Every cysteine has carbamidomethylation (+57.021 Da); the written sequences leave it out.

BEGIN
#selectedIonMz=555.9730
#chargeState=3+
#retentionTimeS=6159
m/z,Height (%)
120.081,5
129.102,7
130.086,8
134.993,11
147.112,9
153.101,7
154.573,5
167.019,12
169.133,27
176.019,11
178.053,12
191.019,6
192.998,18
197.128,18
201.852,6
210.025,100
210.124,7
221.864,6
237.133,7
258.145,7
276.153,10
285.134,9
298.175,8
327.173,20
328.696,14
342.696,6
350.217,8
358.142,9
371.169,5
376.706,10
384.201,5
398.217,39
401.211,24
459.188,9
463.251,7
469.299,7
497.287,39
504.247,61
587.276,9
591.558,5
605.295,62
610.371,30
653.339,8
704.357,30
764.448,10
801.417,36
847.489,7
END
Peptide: LFHVIPGTPVTPMEK
P(correct): 99%
Runners-up: none
Molecular formula: C78H124N18O20S | Theoretical neutral mass: 1664.8960 Da | Intensity explained: 64% | Cleavages seen: 10 of 14
Explained peaks: imm(F) 120.081, y1-18 129.102, y1-17 130.086, y1 147.112, internal PV-28 169.133, internal PV 197.128, internal HV 237.133, y2-18 258.145, y2 276.153, internal FH 285.134, internal TPV 298.175, internal HVI 350.217, internal PME 358.142, internal FHV 384.201, b3 398.217, y7^2 401.211, internal TPME 459.188, b4 497.287, y4 504.247, y5-18 587.276, y5 605.295, b5 610.371, y6 704.357, b7 764.448, y7 801.417, b8-18 847.489

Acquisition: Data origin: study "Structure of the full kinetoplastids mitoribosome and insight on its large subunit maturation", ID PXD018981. Species in the dataset: Leishmania tarentolae and Trypanosoma cruzi cruzi. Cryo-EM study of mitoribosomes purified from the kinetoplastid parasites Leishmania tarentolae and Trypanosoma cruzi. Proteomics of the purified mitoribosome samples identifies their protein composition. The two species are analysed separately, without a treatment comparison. Digest: trypsin. The mass spectrometer used for acquisition was Q Exactive.